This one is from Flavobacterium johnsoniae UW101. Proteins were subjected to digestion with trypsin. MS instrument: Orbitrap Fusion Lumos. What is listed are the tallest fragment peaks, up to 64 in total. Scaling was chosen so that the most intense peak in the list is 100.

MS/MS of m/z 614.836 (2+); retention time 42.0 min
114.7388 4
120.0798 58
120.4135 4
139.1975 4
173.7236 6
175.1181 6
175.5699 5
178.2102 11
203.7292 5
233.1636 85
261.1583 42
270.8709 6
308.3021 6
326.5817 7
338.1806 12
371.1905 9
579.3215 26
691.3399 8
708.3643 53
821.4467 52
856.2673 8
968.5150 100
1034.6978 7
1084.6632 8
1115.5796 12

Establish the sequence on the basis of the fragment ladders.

A neutral mass of 1227.657 Da follows from the precursor at m/z 614.836 with charge 2+.

Here is the y series, read from the C-terminus and starting from water plus a proton (19.018):
y1 175.1181: +156.1003 = R
y2 338.1806: +163.0625 = Y
y4 579.3215: +241.1409 = a gap that fits L/I + Q (order open)
y5 708.3643: +129.0428 = E
y6 821.4467: +113.0824 = L/I
y7 968.5150: +147.0683 = F
y8 1115.5796: +147.0646 = F
Last y -> MH+ (whole peptide): 113.09 = L/I

Together the steps give LFFLE[gap 241.1409]YR, with each open stretch written as its mass. Read L as L or I.

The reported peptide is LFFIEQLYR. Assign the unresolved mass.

- QL: calculated 241.143, observed 241.1409
Total: 1227.665 Da calculated, 1227.657 Da from the precursor.

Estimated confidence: near certain, 99%
Ion assignments:
120.0798  F immonium
175.1181  y1
233.1636  a2
261.1583  b2
338.1806  y2
371.1905  int. IEQ
579.3215  y4
691.3399  y5-NH3
708.3643  y5
821.4467  y6
968.5150  y7
1115.5796  y8